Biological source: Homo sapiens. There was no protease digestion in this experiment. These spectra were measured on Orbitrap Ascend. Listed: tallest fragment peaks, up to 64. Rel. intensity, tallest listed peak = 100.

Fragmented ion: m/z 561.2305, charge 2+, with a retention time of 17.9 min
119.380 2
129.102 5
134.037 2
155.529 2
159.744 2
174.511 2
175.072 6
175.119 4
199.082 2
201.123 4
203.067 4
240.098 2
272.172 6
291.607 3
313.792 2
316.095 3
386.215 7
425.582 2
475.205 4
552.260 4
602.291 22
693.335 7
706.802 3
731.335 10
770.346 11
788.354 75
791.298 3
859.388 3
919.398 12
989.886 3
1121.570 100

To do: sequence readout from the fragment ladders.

In neutral form, the 2+ precursor at m/z 561.2305 has a mass of 1120.446 Da.

Reading the y ions from the C-terminus, with water plus a proton (19.018) as the start:
y1 175.119: +156.101 = R
y2 272.172: +97.053 = P
y3 386.215: +114.043 = N
y5 602.291: +216.076 = a gap that may be C + L/I, or D + T, or E + S (this step gives no order)
y6 731.335: +129.044 = E
y7 788.354: +57.019 = G
y8 919.398: +131.044 = M
End of the y ladder to MH+: 202.06 = a gap that may be D + S (this step gives no order)

What the steps support is [202.06 Da]MGE[216.076 Da]NPR; they leave the rest open.

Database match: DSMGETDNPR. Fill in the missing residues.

DS accounts for the 202.06 gap (calc. 202.059).
TD accounts for the 216.076 gap (calc. 216.075).
Calculated mass 1120.446 Da; observed 1120.446 Da.

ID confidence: secure, 99%
What each peak is:
- y(1), 175.119
- y(2), 272.172
- y(3), 386.215
- y(5), 602.291
- y(6), 731.335
- y(7), 788.354
- y(8), 919.398
- b(2), 203.067
- y(7)-H2O, 770.346
- b(3)-H2O, 316.095
- a(2), 175.072